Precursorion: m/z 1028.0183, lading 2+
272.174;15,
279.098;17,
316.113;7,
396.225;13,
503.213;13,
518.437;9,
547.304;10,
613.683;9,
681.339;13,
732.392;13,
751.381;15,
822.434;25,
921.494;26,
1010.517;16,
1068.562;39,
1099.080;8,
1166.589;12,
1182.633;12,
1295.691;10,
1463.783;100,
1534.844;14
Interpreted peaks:
272.174: y2
547.304: y5
751.381: y7
822.434: y8
921.494: y9
1068.562: y10
1295.691: y12
1463.783: y14
732.392: y14 2+
1534.844: y15
503.213: b4-H2O
279.098: YD internal
396.225: PANL internal
Assignment: ELYDAPANLFVAGFFGAPR - 0.99
Modifications: none
Formula: C98H139N23O26
Explained intensity: 78%
Protein match: Sugar ABC transporter, ATP-binding protein (MXAN_7225, Q1CW85)
Position in protein: 221-239
Taxon: Myxococcus xanthus
Neutral mass: 2054.022 Da
Residues whose order the peaks leave open: E1-D4, P6-A7, N8-L9, G13-F14, F15-A17, P18-R19

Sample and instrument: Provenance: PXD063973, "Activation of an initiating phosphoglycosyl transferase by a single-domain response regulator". Sample: Myxococcus xanthus DK 1622. Sample conditions: strain: DK1622 background; material: cells. Digested with trypsin. Instrument = Orbitrap Exploris 480; fragmentation = HCD.